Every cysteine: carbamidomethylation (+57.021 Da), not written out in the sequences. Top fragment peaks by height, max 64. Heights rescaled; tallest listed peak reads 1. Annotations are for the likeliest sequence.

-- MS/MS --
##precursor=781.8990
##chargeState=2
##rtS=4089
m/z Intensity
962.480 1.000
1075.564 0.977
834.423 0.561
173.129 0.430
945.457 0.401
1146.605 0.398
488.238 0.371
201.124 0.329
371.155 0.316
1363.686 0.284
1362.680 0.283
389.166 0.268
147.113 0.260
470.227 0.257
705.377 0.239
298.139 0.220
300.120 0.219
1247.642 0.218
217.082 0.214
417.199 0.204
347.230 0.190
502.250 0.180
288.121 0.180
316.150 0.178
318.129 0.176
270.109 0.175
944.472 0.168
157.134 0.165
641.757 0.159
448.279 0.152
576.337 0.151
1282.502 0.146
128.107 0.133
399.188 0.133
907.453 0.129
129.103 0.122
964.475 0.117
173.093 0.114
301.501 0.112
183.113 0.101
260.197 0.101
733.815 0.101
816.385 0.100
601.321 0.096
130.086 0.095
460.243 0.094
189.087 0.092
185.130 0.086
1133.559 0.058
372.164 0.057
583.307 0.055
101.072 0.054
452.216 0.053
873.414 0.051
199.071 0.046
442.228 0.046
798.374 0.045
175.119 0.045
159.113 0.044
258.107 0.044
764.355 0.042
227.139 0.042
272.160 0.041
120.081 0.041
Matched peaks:
147.113: y1
260.197: y2
347.230: y3
448.279: y4
576.337: y5
705.377: y6
834.423: y7
962.480: y8
1075.564: y9
1146.605: y10
1247.642: y11
1362.680: y12
201.124: b2
316.150: b3
417.199: b4
488.238: b5
601.321: b6
129.103: y1-H2O
130.086: y1-NH3
944.472: y8-H2O
945.457: y8-NH3
183.113: b2-H2O
298.139: b3-H2O
399.188: b4-H2O
470.227: b5-H2O
583.307: b6-H2O
173.129: a2
460.243: a5
157.134: internal-AI-CO
173.093: internal-TA
185.130: internal-AI
189.087: internal-TS
199.071: internal-TD-H2O
217.082: internal-TD
258.107: internal-QE
270.109: internal-DTA-H2O
288.121: internal-DTA
300.120: internal-TDT-H2O
318.129: internal-TDT
389.166: internal-TDTA
442.228: internal-AIQE
101.072: Q immonium
1363.686: y12 M+1
Top hit: VTDTAIQEEQTSIK [0.99]
Modifications: none; Formula: C65H111N17O27; Theoretical neutral mass: 1561.7835 Da; Precursor error: -0.1 ppm; Backbone bonds with an ion: 12 of 13; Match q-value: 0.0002; Protein's organism: Gallus gallus; Measured neutral mass: 1561.783 Da

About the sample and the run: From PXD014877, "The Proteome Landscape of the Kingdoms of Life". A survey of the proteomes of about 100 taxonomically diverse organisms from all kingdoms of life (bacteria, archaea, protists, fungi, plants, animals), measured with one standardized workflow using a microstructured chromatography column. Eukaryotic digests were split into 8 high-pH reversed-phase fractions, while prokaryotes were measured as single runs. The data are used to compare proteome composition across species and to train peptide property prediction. Sample details: organism: Gallus gallus; fraction: high-pH fraction 7. Enzyme used for proteolysis: trypsin. The mass spectrometer used was Q Exactive, with HCD as the fragmentation method.